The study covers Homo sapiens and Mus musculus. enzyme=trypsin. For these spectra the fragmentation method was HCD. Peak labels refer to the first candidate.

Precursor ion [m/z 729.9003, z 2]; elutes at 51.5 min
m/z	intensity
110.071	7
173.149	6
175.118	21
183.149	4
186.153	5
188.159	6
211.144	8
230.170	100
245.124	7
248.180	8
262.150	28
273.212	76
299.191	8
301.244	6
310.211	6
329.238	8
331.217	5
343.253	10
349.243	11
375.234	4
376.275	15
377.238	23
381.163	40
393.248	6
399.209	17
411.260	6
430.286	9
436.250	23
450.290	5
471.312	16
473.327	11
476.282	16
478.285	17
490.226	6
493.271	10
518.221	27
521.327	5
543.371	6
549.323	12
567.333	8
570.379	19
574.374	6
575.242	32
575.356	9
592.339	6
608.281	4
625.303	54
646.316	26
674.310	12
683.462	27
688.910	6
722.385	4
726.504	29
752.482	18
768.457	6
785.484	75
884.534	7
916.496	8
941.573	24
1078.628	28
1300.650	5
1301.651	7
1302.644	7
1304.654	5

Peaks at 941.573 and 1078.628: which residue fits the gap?
The residue matching the gap of 137.055 is histidine (H), residue mass 137.059.

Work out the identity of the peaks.
175.118 = y1 +R, 262.150 = y2 +S, 375.234 = y3 +I, 476.282 = y4 +T, 785.484 = y7 +PLV, 393.248 = y7++, 941.573 = y9 +GV, 1078.628 = y10 +H, 381.163 = b1 +[+229.1629]-C[+47.9847], 518.221 = b2 +H, 575.242 = b3 +G, 674.310 = b4 +V, 245.124 = y2-NH3, 768.457 = y7-NH3, 490.226 = a2, 646.316 = a4, 310.211 = internal VPL, 411.260 = internal PLVT, 110.071 = immonium H, 230.170 = tag ion

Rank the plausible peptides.
[+229.1629]-C[+47.9847]HGVPLVTISR (0.90)

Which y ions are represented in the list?
y1, y2, y3, y4, y7, y9 and y10.

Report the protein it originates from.
Dihydropyrimidinase-related protein 5 (DPYSL5, Q9BPU6, Homo sapiens), residues 432 to 442 (other genes whose proteins hold it: 3).

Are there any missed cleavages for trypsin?
Missed sites: 0.

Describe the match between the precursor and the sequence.
With a calculated m/z of 729.9004, the error comes to -0.2 ppm.